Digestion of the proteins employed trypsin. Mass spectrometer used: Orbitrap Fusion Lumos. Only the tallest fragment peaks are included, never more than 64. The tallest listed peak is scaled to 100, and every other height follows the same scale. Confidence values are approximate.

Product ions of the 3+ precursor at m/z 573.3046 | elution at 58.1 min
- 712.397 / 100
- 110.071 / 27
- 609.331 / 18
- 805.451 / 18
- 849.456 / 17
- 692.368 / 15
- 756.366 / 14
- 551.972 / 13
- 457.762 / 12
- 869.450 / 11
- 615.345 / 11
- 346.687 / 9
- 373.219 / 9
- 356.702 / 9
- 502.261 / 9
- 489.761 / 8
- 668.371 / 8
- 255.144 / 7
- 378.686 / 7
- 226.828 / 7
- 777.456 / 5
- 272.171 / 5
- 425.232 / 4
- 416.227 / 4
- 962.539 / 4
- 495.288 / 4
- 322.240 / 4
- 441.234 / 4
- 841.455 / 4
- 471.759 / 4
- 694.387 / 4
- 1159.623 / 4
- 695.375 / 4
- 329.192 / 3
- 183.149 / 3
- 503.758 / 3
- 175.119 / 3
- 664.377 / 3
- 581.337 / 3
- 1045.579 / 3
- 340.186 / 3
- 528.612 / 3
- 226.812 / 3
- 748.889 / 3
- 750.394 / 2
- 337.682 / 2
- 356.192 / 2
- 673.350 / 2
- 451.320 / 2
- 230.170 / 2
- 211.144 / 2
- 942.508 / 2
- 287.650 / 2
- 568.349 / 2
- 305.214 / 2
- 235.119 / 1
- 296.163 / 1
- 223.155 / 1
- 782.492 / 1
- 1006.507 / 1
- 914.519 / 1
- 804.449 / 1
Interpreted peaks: 175.119 is y(1) +R; 272.171 is y(2) +P; 373.219 is y(3) +T; 502.261 is y(4) +E; 615.345 is y(5) +L; 712.397 is y(6) +P; 356.702 is y(6)(2+); 849.456 is y(7) +H; 425.232 is y(7)(2+); 962.539 is y(8) +L; 495.288 is b(1) +[TMTpro]-W[Trp->Kynurenin]; 609.331 is b(2) +N; 756.366 is b(3) +M[Oxidation]; 869.450 is b(4) +L; 1006.507 is b(5) +H; 503.758 is b(5)(2+); 673.350 is b(8)(2+) +PLE; 255.144 is y(2)-NH3; 356.192 is y(3)-NH3; 694.387 is y(6)-H2O; 695.375 is y(6)-NH3; 416.227 is y(7)-H2O(2+); 1045.579 is y(9)-CH4SO; 1159.623 is y(10)-CH4SO; 692.368 is b(3)-CH4SO; 805.451 is b(4)-CH4SO; 942.508 is b(5)-CH4SO; 581.337 is a(2); 841.455 is a(4); 551.972 is parent-CH4SO(3+); 183.149 is internal PL-CO; 211.144 is internal PL; 235.119 is internal HP; 340.186 is internal PLE; 441.234 is internal PLET; 110.071 is imm. H; 305.214 is whole tag
Top hit: [TMTpro]-W[Trp->Kynurenin]NM[Oxidation]LHPLETPR (prob. 90%)
PTMs: a TMTpro tag on the N-terminus, oxidation to kynurenine on W1 and oxidation on M3; Precursor mass error: -1.3 ppm; Bond coverage: 10 of 10; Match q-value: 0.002